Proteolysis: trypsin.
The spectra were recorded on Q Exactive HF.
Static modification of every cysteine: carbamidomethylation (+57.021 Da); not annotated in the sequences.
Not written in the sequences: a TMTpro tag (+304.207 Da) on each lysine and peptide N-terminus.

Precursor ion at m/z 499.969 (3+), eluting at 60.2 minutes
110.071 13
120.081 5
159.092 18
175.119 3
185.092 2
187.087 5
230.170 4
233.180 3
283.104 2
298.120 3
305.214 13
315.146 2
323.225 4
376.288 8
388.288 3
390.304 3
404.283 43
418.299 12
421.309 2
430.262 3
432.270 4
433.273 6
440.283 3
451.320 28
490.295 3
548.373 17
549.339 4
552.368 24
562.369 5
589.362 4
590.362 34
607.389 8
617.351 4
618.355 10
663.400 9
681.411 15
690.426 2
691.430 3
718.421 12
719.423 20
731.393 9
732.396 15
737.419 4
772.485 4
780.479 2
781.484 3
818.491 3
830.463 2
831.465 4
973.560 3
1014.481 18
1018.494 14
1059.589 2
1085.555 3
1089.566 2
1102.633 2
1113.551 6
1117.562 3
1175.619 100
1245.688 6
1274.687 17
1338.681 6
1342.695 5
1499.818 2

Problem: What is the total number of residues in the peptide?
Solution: It has 7 residues.

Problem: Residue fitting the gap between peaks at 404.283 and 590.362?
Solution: The two peaks differ by 186.079; this matches tryptophan (W), residue mass 186.079.

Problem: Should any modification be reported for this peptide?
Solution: No modifications to list.

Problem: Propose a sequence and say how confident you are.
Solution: VWQVETK
Confidence: very strong

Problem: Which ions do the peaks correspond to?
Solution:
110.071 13 ?
120.081 5 ?
159.092 18 imm. W
175.119 3 ?
185.092 2 ?
187.087 5 ?
230.170 4 ?
233.180 3 ?
283.104 2 ?
298.120 3 ?
305.214 13 cleaved tag
315.146 2 ?
323.225 4 ?
376.288 8 a1
388.288 3 ?
390.304 3 ?
404.283 43 b1
418.299 12 ?
421.309 2 ?
430.262 3 ?
432.270 4 ?
433.273 6 ?
440.283 3 ?
451.320 28 y1
490.295 3 ?
548.373 17 ?
549.339 4 ?
552.368 24 y2
562.369 5 a2
589.362 4 ?
590.362 34 b2
607.389 8 ?
617.351 4 ?
618.355 10 ?
663.400 9 y3-18
681.411 15 y3
690.426 2 a3
691.430 3 ?
718.421 12 b3
719.423 20 ?
731.393 9 ?
732.396 15 ?
737.419 4 ?
772.485 4 ?
780.479 2 y4
781.484 3 ?
818.491 3 ?
830.463 2 ?
831.465 4 ?
973.560 3 ?
1014.481 18 ?
1018.494 14 ?
1059.589 2 ?
1085.555 3 ?
1089.566 2 ?
1102.633 2 ?
1113.551 6 ?
1117.562 3 ?
1175.619 100 ?
1245.688 6 ?
1274.687 17 ?
1338.681 6 ?
1342.695 5 ?
1499.818 2 ?

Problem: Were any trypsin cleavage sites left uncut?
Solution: No.